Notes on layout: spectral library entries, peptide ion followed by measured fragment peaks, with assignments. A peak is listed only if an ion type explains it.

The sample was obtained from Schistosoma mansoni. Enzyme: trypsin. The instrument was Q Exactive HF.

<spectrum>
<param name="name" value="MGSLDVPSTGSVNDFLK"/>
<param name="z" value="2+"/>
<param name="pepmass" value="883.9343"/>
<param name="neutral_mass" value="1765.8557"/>
<mz_array>129.102 145.060 147.113 173.128 187.107 189.069 201.123 215.103 229.118 258.091 276.100 316.150 361.190 373.173 389.186 407.267 486.202 504.211 529.260 636.334 879.455 962.494 980.506 1067.532 1146.573 1164.586 1263.656</mz_array>
<intensity_array>16 15 19 14 13 27 16 12 12 58 92 29 21 63 13 17 61 124 16 71 33 24 94 60 120 999 69</intensity_array>
<ion>"y1-H2O" "int GS" "y1" "int SL-CO" "int SV" "b2" "int SL" "int DV" "int LD" "b3-H2O" "b3" "int SLD" "a4" "int GSLD" "b4" "y3" "b5-H2O" "b5" "int PSTGSV" "y5" "y8" "y9-H2O" "y9" "y10" "y11-H2O" "y11" "y12"</ion>
</spectrum>
Confidence: 99%

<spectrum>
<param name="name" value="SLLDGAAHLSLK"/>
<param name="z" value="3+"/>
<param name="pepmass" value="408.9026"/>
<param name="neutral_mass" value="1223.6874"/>
<mz_array>86.096 110.071 129.102 130.086 147.112 173.128 183.112 201.123 229.117 286.138 347.229 460.311 597.370 796.468 911.497</mz_array>
<intensity_array>999 151 199 155 225 780 52 321 36 34 46 59 59 130 59</intensity_array>
<ion>"L/I immonium" "H immonium" "y1-H2O" "y1-NH3" "y1" "a2" "b2-H2O" "b2" "int LD" "int LDG" "y3" "y4" "y5" "y8" "y9"</ion>
</spectrum>
Confidence: 99%

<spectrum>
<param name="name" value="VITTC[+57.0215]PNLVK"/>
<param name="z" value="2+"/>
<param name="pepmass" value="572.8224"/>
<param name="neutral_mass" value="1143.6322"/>
<mz_array>129.102 130.086 147.113 185.165 213.159 325.187 570.360 672.336 730.395 831.439 932.484</mz_array>
<intensity_array>358 61 202 565 165 145 398 311 69 190 999</intensity_array>
<ion>"y1-H2O" "y1-NH3" "y1" "a2" "b2" "int PNL" "y5" "b6" "y6" "y7" "y8"</ion>
</spectrum>
Confidence: 99%